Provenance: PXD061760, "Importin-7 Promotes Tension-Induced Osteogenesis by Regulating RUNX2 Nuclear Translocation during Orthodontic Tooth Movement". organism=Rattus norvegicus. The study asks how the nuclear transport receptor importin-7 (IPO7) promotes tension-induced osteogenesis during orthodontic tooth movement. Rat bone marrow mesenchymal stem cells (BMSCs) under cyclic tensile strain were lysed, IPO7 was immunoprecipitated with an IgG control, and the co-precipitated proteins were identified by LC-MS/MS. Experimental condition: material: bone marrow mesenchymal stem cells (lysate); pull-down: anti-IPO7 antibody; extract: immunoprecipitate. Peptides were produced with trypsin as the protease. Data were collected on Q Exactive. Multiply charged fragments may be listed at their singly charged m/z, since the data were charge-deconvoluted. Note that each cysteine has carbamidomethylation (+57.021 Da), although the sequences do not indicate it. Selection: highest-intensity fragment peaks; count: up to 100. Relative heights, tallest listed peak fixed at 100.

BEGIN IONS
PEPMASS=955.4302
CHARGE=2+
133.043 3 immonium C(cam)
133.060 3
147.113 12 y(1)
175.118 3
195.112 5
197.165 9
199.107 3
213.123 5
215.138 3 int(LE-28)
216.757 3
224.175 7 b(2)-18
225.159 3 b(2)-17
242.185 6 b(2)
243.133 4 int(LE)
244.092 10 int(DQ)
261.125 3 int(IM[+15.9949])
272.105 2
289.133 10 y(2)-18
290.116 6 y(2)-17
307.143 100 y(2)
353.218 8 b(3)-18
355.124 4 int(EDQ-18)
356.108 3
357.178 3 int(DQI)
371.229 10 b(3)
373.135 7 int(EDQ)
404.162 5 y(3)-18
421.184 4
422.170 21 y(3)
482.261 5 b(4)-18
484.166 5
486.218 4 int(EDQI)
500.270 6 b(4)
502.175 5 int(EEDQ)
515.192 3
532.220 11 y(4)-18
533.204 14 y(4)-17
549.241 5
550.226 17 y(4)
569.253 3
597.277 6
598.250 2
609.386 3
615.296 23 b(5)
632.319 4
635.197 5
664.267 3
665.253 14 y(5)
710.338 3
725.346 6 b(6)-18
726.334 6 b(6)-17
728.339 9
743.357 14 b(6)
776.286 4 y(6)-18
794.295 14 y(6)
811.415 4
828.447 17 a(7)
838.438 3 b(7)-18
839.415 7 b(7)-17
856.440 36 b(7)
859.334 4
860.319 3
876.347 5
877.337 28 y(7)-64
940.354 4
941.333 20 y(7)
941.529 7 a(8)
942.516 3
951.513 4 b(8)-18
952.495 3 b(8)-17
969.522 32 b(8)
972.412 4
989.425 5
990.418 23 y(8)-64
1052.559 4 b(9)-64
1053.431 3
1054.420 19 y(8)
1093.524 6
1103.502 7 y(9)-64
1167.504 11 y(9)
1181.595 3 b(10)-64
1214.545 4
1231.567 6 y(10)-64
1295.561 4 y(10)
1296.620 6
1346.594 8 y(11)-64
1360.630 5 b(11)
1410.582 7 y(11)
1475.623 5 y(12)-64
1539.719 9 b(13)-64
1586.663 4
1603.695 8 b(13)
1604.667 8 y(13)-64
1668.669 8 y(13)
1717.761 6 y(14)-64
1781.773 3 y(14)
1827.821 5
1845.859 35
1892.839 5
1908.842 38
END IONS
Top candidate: KLEEDQIIM[+15.9949]EDQN[+0.9840]CK
How sure: 99%
Molecular formula: C77H128N20O32S2 | Calculated monoisotopic mass: 1908.8445 Da | Intensity explained: 74% | Bond coverage: 14 of 14 | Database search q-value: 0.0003 | Protein: Myosin-9 (Myh9, Q62812) | Species: Rattus norvegicus | Residues the ladder does not order: none